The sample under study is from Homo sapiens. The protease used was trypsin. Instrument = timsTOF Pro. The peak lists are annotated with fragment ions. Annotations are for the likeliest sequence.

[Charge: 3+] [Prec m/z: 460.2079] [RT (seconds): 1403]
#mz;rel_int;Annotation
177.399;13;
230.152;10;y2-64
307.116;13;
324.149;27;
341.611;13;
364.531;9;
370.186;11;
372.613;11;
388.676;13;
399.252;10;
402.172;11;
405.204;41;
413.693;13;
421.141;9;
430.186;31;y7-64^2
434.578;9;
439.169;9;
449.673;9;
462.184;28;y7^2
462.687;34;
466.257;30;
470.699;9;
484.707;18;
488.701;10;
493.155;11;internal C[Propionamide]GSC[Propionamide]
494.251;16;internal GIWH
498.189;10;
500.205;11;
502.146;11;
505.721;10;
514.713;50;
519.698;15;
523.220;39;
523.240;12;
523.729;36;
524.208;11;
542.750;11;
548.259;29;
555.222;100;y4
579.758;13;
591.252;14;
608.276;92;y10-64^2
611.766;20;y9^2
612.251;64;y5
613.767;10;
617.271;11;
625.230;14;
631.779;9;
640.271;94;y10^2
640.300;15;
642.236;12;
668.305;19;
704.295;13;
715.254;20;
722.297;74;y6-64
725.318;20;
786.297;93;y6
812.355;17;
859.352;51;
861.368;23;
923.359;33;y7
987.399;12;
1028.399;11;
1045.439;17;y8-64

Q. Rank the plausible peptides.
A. {"VGIWHC[Propionamide]GSC[Propionamide]M[Oxidation]K": "99%"}

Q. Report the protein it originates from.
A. Large ribosomal subunit protein eL43 (RPL37A, P61513), residues 52 to 62.

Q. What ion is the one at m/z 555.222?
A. Ion y4 is the peak at m/z 555.222: the last 4 residues (SCMK), charge 1+.